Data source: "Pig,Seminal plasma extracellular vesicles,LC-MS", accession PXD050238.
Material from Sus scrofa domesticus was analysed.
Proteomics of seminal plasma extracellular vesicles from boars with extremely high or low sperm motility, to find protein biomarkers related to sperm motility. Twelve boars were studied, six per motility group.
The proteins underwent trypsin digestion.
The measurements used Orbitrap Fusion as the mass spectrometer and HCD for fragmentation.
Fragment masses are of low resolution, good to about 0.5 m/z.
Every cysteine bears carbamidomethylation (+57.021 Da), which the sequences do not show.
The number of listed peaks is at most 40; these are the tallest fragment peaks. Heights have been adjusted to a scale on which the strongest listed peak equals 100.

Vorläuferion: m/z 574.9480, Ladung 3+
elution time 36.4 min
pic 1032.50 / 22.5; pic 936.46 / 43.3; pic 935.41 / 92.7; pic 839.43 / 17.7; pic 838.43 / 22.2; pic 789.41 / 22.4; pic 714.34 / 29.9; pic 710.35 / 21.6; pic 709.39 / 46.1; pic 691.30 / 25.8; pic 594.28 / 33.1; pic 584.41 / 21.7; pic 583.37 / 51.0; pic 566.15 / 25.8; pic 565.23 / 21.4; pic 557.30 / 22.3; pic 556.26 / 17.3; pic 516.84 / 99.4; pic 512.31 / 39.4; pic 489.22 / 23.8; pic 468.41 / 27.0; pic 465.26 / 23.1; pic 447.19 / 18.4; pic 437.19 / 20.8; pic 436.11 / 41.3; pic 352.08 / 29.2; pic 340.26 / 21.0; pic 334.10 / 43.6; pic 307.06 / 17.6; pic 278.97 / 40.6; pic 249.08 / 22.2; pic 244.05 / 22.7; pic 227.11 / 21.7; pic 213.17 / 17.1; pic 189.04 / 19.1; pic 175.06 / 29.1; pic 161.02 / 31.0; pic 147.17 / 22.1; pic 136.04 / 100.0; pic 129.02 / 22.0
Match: TSYLEPPPEGYENVK (99%)
Molecular formula: C78H115N17O27; Monoisotopic mass: 1721.8148 Da; Error: +4.3 ppm; Explained intensity: 62%; Bond coverage: 10 of 14; Measured neutral mass: 1721.822 Da; Order not fixed by the main ion series: T1-S2, G10-Y11, E12-V14
Ion assignments:
pic 1032.50 / 22.5 [y9]; pic 936.46 / 43.3 [y8 13C]; pic 935.41 / 92.7 [y8]; pic 839.43 / 17.7 [?]; pic 838.43 / 22.2 [y7]; pic 789.41 / 22.4 [?]; pic 714.34 / 29.9 [?]; pic 710.35 / 21.6 [y6 13C]; pic 709.39 / 46.1 [y6]; pic 691.30 / 25.8 [b6]; pic 594.28 / 33.1 [b5]; pic 584.41 / 21.7 [?]; pic 583.37 / 51.0 [?]; pic 566.15 / 25.8 [?]; pic 565.23 / 21.4 [y10^2]; pic 557.30 / 22.3 [?]; pic 556.26 / 17.3 [y10-H2O^2]; pic 516.84 / 99.4 [y9^2]; pic 512.31 / 39.4 [?]; pic 489.22 / 23.8 [y4]; pic 468.41 / 27.0 [y8^2]; pic 465.26 / 23.1 [b4]; pic 447.19 / 18.4 [b4-H2O]; pic 437.19 / 20.8 [?]; pic 436.11 / 41.3 [?]; pic 352.08 / 29.2 [b3]; pic 340.26 / 21.0 [?]; pic 334.10 / 43.6 [b3-H2O]; pic 307.06 / 17.6 [?]; pic 278.97 / 40.6 [?]; pic 249.08 / 22.2 [?]; pic 244.05 / 22.7 [?]; pic 227.11 / 21.7 [?]; pic 213.17 / 17.1 [?]; pic 189.04 / 19.1 [b2]; pic 175.06 / 29.1 [?]; pic 161.02 / 31.0 [a2]; pic 147.17 / 22.1 [y1]; pic 136.04 / 100.0 [imm Y]; pic 129.02 / 22.0 [y1-H2O]